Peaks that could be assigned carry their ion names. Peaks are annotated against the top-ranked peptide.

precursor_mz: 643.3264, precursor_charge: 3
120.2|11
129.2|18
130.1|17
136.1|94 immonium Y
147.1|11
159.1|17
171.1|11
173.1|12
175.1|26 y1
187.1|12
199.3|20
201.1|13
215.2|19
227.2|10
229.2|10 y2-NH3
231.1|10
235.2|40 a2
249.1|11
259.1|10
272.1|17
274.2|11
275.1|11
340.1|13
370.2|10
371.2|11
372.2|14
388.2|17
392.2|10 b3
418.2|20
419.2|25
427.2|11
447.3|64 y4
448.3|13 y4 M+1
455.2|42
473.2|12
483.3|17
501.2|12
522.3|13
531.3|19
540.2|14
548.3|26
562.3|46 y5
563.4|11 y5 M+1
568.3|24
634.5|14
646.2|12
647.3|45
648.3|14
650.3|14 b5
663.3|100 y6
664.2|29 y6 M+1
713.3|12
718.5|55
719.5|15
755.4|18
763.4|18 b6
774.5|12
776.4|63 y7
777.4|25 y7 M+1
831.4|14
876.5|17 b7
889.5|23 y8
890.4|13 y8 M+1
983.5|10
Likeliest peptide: YVEEELLYLLTDSNAR (firm, 99%)
Formula: C86H134N20O30 | Calculated mass: 1926.9575 Da | Precursor mass error: -0.1 ppm | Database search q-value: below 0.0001 | Protein match: Medium chain acyl-CoA synthetase (MSMEG_3687, A0QYK2) | Species: Mycolicibacterium smegmatis | Order taken from the database: Y1-E3, S13-A15

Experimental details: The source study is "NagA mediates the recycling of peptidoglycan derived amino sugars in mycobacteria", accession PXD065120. Sampled organism(s): Mycolicibacterium smegmatis. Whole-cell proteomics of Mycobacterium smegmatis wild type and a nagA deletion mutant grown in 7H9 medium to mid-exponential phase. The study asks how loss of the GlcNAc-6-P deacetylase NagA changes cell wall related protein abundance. Recorded for this sample: material: whole cells; medium: Middlebrook 7H9; time: mid-exponential phase (OD600 0.8); genotype: nagA deletion mutant. Peptides were produced with trypsin as the protease. Instrument | Orbitrap Fusion. MS2 resolution: low (0.5 m/z tolerance).